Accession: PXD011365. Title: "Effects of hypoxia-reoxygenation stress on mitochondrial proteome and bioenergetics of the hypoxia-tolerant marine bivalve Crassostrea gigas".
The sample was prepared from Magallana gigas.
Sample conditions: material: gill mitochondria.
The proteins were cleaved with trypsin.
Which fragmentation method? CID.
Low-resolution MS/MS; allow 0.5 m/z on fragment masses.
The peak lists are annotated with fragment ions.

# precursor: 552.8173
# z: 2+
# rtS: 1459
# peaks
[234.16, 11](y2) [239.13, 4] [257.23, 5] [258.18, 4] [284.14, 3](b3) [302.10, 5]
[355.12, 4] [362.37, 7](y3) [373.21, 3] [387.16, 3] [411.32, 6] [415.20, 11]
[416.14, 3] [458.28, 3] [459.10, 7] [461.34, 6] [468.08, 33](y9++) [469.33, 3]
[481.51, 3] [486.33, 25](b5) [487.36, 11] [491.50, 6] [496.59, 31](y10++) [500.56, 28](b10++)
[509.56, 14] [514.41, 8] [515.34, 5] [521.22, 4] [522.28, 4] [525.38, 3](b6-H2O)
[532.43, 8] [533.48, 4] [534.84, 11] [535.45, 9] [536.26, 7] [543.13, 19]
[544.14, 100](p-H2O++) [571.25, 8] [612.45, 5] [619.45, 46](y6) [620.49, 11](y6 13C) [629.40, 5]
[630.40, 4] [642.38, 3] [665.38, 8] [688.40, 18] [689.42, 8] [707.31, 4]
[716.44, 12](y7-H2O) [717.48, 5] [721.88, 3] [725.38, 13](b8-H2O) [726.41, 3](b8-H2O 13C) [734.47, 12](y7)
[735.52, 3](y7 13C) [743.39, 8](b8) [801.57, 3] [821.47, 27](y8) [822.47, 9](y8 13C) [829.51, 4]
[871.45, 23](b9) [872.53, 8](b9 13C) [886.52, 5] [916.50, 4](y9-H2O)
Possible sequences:
- LGLSDGSIKKS | high
PTMs: none
Chemical formula: C47H85N13O17
Precursor error: +1.3 ppm
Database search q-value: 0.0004
Precursor neutral mass: 1103.620 Da
Residues whose order the peaks leave open: G6-I8